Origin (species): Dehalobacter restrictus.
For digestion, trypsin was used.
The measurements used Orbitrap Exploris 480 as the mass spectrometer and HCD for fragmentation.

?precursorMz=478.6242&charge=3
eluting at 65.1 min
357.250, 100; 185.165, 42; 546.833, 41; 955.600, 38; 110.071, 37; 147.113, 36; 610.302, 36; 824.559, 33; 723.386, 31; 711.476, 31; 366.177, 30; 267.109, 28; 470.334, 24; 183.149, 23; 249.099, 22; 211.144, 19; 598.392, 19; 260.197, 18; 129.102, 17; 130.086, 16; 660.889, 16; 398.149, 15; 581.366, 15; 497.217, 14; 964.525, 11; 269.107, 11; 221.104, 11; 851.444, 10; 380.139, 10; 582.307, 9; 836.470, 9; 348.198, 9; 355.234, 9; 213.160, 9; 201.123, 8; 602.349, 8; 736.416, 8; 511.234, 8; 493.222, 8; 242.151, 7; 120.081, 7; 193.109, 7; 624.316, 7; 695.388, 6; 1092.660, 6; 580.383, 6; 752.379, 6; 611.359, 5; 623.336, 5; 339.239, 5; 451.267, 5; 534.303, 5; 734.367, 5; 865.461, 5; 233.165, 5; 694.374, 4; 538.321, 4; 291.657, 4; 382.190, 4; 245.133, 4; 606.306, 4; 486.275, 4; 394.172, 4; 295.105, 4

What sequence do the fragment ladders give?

The neutral mass is 1432.851 Da for the 3+ precursor at m/z 478.6242.

The y-ion series, read from the C-terminus, with a start of 19.018 (water plus a proton):
y1 147.113: +128.095 = K
y2 260.197: +113.084 = L/I
y3 357.250: +97.053 = P
y4 470.334: +113.084 = L/I
y5 598.392: +128.058 = Q
y6 711.476: +113.084 = L/I
y7 824.559: +113.083 = L/I
y8 955.600: +131.041 = M
y9 1092.660: +137.060 = H
How far from the last y ion to MH+? 341.20 = residues left unassigned

b series, reading in from the N-terminus, initial value a proton (1.007):
b2 213.160: +212.153 = possibly L/I + V
b(n) 610.302: +397.142 = residues left unassigned
b(n) 723.386: +113.084 = L/I
b(n) 836.470: +113.084 = L/I
b(n) 964.525: +128.055 = Q

Joining the ladders at b 213.160 and y 1092.660: 129.05 = E

Reading, N- to C-terminus: [212.153 Da]EHMLLQLPLK (unresolved stretches are given as masses). Leu and Ile weigh the same, so both are written L.

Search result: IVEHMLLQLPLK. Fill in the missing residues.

The gap of 212.153 is IV, calculated 212.152.
Peptide mass: 1432.848 Da (calculated).

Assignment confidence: 99%
Marked peaks: 147.11 y1 +K; 260.20 y2 +L; 357.25 y3 +P; 470.33 y4 +L; 598.39 y5 +Q; 711.48 y6 +L; 824.56 y7 +L; 955.60 y8 +M; 1092.66 y9 +H; 546.83 y9²⁺; 611.36 y10²⁺ +E; 660.89 y11²⁺ +V; 213.16 b2 +IV; 610.30 b5 +EHM; 723.39 b6 +L; 836.47 b7 +L; 964.53 b8 +Q; 129.10 y1-H2O; 130.09 y1-NH3; 339.24 y3-H2O; 581.37 y5-NH3; 538.32 y9-NH3²⁺; 602.35 y10-H2O²⁺; 185.17 a2; 582.31 a5; 695.39 a6; 183.15 internal LP-CO; 211.14 internal LP; 242.15 internal LQ; 245.13 internal ML; 249.10 internal EH-H2O; 267.11 internal EH; 269.11 internal HM; 355.23 internal LLQ; 366.18 internal VEH; 380.14 internal EHM-H2O; 382.19 internal HML; 398.15 internal EHM; 486.28 internal MLLQ; 497.22 internal VEHM; 511.23 internal EHML; 110.07 immonium H